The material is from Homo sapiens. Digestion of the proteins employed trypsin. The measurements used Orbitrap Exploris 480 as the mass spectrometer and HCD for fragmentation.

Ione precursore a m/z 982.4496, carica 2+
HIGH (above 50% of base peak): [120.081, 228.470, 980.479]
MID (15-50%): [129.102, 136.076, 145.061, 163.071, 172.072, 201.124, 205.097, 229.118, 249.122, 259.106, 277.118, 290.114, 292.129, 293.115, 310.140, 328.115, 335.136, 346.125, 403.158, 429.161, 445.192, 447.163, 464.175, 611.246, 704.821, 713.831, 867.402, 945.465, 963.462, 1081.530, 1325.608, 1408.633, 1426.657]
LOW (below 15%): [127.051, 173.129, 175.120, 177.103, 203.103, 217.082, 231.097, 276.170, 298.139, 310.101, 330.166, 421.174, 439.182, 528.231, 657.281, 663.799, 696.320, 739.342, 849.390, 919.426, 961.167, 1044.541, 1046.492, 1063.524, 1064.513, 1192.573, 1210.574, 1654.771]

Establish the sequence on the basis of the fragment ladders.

The neutral mass calculated from the precursor m/z 982.4496 and charge 2+ is 1962.885 Da.

Series: y; read from: C-terminus; start: water plus a proton (19.018):
y2 163.071: +144.053 = maybe G + S; order not shown
y3 310.140: +147.069 = F
y4 439.182: +129.042 = E
From the last y ion to the intact peptide (MH+): 1524.71 = unidentified residues

b series, read from the N-terminus, starting from a proton (1.007):
b2 172.072: +171.065 = maybe G + N; order not shown
b3 335.136: +163.064 = Y
b4 464.175: +129.039 = E
b5 611.246: +147.071 = F
b6 739.342: +128.096 = K
b7 867.402: +128.060 = Q
b8 980.479: +113.077 = L/I
b9 1081.530: +101.051 = T
b10 1210.574: +129.044 = E
b11 1325.608: +115.034 = D
b12 1426.657: +101.049 = T
b14 1654.771: +228.114 = maybe D + L/I, or E + V; order not shown
From the end of the b ladder to the whole peptide (MH+, less water): 291.11 = maybe Q + Y; order not shown

b 1426.657 plus y 439.182 differs from the neutral mass plus two protons by 99.06 = V

Result: <gap 171.065>YEFKQLTEDTVEF<gap 144.053>, incomplete where a mass is shown. Any L could be I.

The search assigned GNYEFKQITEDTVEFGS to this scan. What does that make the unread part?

The gap of 171.065 is GN, calculated 171.064.
The gap of 144.053 is GS, calculated 144.053.
Whole peptide: calculated 1962.885 Da, measured 1962.885.

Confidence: 99%
Peak annotations: 163.071 y2; 310.140 y3; 439.182 y4; 172.072 b2; 335.136 b3; 464.175 b4; 611.246 b5; 739.342 b6; 867.402 b7; 980.479 b8; 1081.530 b9; 1210.574 b10; 1325.608 b11; 1426.657 b12; 713.831 b12 2+; 1654.771 b14; 145.061 y2-H2O; 292.129 y3-H2O; 421.174 y4-H2O; 849.390 b7-H2O; 963.462 b8-NH3; 1063.524 b9-H2O; 1064.513 b9-NH3; 1192.573 b10-H2O; 1408.633 b12-H2O; 704.821 b12-H2O 2+; 173.129 int TV-CO; 177.103 int FG-CO; 201.124 int TV; 203.103 int TE-CO; 205.097 int FG; 217.082 int DT; 229.118 int VE; 231.097 int TE; 249.122 int EF-CO; 259.106 int EF-H2O; 276.170 int FK; 277.118 int EF; 293.115 int YE; 328.115 int TED-H2O; 330.166 int TVE; 346.125 int TED; 445.192 int EDTV; 120.081 imm F; 136.076 imm Y